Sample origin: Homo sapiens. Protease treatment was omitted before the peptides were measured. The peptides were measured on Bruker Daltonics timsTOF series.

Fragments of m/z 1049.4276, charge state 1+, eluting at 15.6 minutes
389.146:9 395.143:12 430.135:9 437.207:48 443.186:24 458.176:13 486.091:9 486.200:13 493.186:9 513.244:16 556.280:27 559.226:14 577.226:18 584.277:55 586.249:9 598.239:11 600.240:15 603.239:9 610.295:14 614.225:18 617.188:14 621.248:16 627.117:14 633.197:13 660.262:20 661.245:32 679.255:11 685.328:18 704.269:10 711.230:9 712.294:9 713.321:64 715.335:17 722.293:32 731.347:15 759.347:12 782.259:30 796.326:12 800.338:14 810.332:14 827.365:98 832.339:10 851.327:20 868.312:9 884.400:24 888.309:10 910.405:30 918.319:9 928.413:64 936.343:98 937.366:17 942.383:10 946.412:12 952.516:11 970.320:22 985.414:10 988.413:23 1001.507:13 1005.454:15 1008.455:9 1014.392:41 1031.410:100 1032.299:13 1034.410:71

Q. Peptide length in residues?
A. Peptide length = 9 residues.

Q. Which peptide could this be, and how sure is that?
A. {"IHADFENTC": "99%"}

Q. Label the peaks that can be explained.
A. {"b4": 437.207, "a5": 556.280, "b5": 584.277, "a6": 685.328, "y6-NH3": 711.230, "b6": 713.321, "y7-NH3": 782.259, "b7-NH3": 810.332, "b7": 827.365, "b8-H2O": 910.405, "y8-H2O": 918.319, "b8": 928.413, "y8": 936.343, "prec-H2O": 1031.410}

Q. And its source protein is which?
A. Thioredoxin-interacting protein (TXNIP, Q9H3M7), residues 197 to 205.

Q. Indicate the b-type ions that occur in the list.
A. b4, b5, b6, b7 and b8.

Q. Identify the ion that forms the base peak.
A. The ion at m/z 1031.410 is prec-H2O, corresponding to the whole peptide after loss of water.

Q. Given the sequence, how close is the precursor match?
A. The calculated m/z is 1049.4357, so the error is -7.7 ppm.